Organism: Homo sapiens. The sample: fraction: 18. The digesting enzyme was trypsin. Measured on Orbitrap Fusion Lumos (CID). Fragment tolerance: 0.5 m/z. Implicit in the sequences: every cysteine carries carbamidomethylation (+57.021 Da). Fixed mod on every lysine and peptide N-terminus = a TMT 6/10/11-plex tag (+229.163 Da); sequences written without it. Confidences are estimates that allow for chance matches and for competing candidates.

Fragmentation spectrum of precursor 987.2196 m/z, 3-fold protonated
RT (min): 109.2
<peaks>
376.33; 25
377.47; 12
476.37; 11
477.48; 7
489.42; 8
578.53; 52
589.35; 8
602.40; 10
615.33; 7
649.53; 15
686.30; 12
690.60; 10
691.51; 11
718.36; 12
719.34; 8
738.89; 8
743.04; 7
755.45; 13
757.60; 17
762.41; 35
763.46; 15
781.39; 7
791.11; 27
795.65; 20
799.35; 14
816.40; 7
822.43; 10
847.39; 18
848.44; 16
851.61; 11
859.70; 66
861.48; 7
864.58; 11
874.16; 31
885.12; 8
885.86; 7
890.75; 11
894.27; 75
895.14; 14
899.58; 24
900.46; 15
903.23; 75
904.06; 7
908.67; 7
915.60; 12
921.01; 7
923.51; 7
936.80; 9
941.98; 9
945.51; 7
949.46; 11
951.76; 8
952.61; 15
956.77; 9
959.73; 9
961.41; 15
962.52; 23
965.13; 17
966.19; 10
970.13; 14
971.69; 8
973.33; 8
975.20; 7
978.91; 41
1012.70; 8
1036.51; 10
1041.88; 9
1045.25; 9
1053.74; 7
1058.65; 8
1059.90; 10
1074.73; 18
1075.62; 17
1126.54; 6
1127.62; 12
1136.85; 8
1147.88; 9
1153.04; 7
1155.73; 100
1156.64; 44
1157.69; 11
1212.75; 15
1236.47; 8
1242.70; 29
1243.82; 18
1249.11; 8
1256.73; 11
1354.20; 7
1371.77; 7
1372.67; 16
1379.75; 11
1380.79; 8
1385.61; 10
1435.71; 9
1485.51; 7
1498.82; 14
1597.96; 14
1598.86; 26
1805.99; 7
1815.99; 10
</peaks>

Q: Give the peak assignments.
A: y1 +K 376.33; y2 +I 489.42; y3 +C 649.53; y4 +I 762.41; y5 +Q 890.75; y6 +A 961.41; y7 +P 1058.65; y8 +P 1155.73; y8^2 578.53; y9 +S 1242.70; y12^2 +PLQ 791.11; y15^2 +DNN 962.52; y18^2 +ITL 1126.54; b5 822.43; b6 +T 923.51; b7 +L 1036.51; b10 +DNN 1379.75; b10^2 690.60; b11^2 +P 738.89; b12^2 +L 795.65; b13^2 +Q 859.70; b14^2 +S 903.23; b15^2 +P 951.76; b20^2 1236.47; b4-H2O 691.51; b14-H2O^2 894.27; y4+i 763.46; y8+i 1156.64; y9+i 1243.82; b10+i 1380.79

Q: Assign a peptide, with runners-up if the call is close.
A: HLQTITLDNNPLQSPPAQICIK (confidence 99%)

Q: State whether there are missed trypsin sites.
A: Missed sites: 0.